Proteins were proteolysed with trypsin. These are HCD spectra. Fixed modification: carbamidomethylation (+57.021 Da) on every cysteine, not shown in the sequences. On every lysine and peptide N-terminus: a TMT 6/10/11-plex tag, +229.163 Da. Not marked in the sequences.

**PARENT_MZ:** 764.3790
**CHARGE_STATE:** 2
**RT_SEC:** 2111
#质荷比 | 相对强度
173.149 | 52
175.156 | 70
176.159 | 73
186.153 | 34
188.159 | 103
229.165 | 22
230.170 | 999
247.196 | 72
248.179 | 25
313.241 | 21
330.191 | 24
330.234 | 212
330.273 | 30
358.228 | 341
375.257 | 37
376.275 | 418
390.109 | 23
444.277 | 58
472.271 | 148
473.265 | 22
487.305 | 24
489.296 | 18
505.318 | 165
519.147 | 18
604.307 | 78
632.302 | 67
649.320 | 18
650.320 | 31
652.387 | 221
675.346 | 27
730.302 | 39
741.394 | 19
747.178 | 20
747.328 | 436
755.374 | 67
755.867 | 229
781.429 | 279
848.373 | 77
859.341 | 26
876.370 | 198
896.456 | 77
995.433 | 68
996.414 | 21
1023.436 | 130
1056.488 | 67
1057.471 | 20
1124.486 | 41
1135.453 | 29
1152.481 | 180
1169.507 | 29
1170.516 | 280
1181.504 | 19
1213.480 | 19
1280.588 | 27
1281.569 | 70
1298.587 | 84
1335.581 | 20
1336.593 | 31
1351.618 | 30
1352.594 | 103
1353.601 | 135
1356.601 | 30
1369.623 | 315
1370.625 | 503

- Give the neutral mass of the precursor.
  1526.743 Da; that is (m/z − 1.00728) times 2.

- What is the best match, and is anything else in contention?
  {"QNCDQ(deam)FEK": "secure, 99%"}

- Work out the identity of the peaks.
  [(376.275, "y1"), (505.318, "y2"), (652.387, "y3"), (781.429, "y4"), (896.456, "y5"), (1056.488, "y6"), (358.228, "b1"), (472.271, "b2"), (632.302, "b3"), (747.328, "b4"), (876.370, "b5"), (1023.436, "b6"), (1152.481, "b7"), (487.305, "y2-H2O"), (730.302, "b4-NH3"), (859.341, "b5-NH3"), (1135.453, "b7-NH3"), (330.234, "a1"), (444.277, "a2"), (604.307, "a3"), (848.373, "a5"), (1124.486, "a7"), (755.374, "precursor-H2O++"), (755.867, "precursor-NH3++"), (390.109, "internal NCD"), (519.147, "internal NCDQ(deam)"), (230.170, "whole tag")]

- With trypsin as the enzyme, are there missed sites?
  Count: 0.